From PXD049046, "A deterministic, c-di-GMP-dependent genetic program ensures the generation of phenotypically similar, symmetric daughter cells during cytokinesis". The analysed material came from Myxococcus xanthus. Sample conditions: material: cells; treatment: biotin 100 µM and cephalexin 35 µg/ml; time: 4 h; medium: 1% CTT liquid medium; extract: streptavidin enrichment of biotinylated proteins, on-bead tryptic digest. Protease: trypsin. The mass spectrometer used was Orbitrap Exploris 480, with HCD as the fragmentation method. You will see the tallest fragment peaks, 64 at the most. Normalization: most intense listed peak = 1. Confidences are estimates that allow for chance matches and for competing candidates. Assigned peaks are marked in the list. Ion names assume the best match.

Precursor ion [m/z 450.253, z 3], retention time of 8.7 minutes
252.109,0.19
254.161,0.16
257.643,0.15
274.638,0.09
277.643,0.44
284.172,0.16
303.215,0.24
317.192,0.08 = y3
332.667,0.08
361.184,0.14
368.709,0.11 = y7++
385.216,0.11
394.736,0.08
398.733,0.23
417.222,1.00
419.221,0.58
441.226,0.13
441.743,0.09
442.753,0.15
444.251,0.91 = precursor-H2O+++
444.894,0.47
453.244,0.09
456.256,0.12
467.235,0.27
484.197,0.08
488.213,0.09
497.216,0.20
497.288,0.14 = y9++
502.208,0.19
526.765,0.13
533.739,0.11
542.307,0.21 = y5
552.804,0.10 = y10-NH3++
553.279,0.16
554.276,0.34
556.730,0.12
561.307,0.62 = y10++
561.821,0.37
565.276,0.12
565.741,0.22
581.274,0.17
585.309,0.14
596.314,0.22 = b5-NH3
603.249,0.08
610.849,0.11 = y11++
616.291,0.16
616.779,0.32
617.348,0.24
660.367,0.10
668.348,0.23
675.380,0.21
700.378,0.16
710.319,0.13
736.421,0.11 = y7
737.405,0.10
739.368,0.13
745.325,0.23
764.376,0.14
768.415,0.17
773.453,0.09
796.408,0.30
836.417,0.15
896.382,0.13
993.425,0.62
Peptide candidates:
1) QVQTRPPPQAAR [0.99]
Chemical formula: C57H97N21O17
Calculated monoisotopic mass: 1347.7371 Da
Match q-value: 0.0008
Neutral mass: 1347.737 Da
Stretches of unproven order: T4-R5, P8-Q9, A10-R12
Looks chimeric with: VQKPGEEGYDAR/3 at m/z 450.22, with y3 361.18, y5 581.27, y6 710.32, y8 896.38, y9 993.43